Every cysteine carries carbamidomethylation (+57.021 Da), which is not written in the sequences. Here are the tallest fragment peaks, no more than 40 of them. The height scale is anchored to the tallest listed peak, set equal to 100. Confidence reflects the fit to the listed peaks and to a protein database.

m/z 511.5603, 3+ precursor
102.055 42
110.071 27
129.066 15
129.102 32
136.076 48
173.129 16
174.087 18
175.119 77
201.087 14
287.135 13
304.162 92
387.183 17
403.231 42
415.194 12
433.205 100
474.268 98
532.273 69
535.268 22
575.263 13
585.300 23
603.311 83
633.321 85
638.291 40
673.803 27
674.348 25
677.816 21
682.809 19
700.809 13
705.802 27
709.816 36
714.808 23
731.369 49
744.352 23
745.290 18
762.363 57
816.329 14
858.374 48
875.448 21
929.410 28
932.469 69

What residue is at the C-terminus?
Arginine, R.

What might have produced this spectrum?
* NSM[+15.9949]DHGLETVEER - almost certain, 99%

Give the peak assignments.
102.055 E immonium | 110.071 H immonium | 174.087 a(2)+ | 175.119 y(1)+ | 287.135 y(2)-NH3+ | 304.162 y(2)+ | 415.194 y(3)-H2O+ | 433.205 y(3)+ | 532.273 y(4)+ | 535.268 y(9)++ | 633.321 y(5)+ | 677.816 y(12)-CH4SO++ | 700.809 y(12)-H2O++ | 709.816 y(12)++ | 744.352 y(6)-H2O+ | 762.363 y(6)+ | 875.448 y(7)+ | 932.469 y(8)+